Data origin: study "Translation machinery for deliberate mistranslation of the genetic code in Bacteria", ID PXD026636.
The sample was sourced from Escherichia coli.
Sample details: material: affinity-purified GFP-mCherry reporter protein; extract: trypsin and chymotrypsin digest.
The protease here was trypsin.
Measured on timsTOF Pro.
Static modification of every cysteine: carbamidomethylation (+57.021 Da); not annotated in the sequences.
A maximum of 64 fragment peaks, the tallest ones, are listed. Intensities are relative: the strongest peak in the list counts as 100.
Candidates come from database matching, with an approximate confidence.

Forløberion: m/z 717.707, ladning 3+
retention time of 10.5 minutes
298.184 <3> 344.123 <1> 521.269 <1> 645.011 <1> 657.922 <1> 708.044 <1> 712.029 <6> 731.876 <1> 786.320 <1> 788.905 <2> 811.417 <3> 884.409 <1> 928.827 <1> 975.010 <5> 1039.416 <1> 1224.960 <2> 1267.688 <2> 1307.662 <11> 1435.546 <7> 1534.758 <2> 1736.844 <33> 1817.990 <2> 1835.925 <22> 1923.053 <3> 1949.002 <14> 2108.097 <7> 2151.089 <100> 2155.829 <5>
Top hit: TTIVDSNLPVARPSWDHSR 0.90
Modified residues: none; Formula: C93H147N29O30; Bonds covered: 7 of 18; Observed mass: 2150.099 Da
Fragment assignments:
2151.09 prec
1736.84 y15
1835.93 y16
1949.00 y17
1307.66 y11
712.03 prec-NH3^3+
975.01 y17^2+
811.42 y14^2+
1534.76 y13
1267.69 b12
884.41 y7